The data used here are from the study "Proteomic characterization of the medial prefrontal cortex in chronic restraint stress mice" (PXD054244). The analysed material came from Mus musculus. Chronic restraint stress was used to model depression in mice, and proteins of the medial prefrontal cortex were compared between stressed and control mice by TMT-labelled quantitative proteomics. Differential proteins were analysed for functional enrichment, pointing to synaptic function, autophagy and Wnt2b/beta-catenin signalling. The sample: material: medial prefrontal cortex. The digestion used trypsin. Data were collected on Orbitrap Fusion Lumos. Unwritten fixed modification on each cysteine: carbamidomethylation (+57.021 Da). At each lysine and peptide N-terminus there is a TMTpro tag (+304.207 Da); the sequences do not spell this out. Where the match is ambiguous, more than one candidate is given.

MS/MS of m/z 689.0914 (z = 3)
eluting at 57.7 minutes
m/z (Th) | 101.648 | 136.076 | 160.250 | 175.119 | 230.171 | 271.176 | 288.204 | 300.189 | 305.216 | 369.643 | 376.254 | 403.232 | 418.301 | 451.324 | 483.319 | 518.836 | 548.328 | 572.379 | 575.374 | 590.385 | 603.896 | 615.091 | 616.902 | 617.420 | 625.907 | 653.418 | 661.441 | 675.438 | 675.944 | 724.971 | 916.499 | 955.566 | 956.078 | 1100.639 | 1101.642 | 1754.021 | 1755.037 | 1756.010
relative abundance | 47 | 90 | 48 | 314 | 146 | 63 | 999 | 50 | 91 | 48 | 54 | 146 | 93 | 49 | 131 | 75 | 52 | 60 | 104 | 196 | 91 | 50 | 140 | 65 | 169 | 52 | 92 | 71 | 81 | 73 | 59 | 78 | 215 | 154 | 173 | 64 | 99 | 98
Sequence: LKDALTVVVDDLR - 0.99
Modifications: only the fixed ones; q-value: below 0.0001; Species: Mus musculus; Measured neutral mass: 2064.252 Da; Order taken from the database: K2-D3, V9-D10
Ion assignments: 175.119 -> y1; 271.176 -> y2-NH3; 288.204 -> y2; 305.216 -> intact tag; 403.232 -> y3; 418.301 -> b1; 483.319 -> b3^2+; 518.836 -> b4^2+; 575.374 -> b5^2+; 616.902 -> b6-H2O^2+; 625.907 -> b6^2+; 675.438 -> b7^2+; 675.944 -> b7^2+ iso1; 724.971 -> b8^2+; 1100.639 -> y10; 1101.642 -> y10 iso1